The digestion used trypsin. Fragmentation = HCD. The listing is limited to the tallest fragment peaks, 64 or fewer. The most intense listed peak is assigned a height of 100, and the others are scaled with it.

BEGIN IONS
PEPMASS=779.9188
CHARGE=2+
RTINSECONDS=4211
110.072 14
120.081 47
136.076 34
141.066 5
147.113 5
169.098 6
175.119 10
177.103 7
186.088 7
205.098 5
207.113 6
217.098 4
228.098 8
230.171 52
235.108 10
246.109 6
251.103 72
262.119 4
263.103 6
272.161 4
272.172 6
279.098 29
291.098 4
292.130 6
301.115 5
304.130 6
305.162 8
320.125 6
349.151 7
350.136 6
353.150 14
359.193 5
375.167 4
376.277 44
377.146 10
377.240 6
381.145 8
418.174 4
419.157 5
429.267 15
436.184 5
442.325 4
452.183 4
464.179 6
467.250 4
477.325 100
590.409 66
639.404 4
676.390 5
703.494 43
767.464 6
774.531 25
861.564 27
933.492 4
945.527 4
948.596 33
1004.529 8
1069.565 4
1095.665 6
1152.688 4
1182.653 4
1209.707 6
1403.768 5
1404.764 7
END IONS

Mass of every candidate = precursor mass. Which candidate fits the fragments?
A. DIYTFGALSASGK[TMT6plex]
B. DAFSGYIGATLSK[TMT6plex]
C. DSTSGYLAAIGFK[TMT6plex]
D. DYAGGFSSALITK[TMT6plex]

D. b and y ions matched to peaks: 1 for A, 1 for B, 2 for C and 13 for D.

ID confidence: confident, 99%
What each peak is:
  376.277 y(1)
  477.325 y(2)
  590.409 y(3)
  703.494 y(4)
  774.531 y(5)
  861.564 y(6)
  948.596 y(7)
  1095.665 y(8)
  1152.688 y(9)
  1209.707 y(10)
  279.098 b(2)
  350.136 b(3)
  464.179 b(5)
  251.103 a(2)
  436.184 a(5)
  177.103 int(GF-28)
  186.088 int(AGG)
  205.098 int(GF)
  207.113 int(YA-28)
  228.098 int(SSA-18)
  235.108 int(YA)
  246.109 int(SSA)
  262.119 int(GGF)
  272.161 int(SAL)
  292.130 int(YAG)
  349.151 int(YAGG)
  359.193 int(SSAL)
  120.081 F immonium
  136.076 Y immonium
  230.171 cleaved tag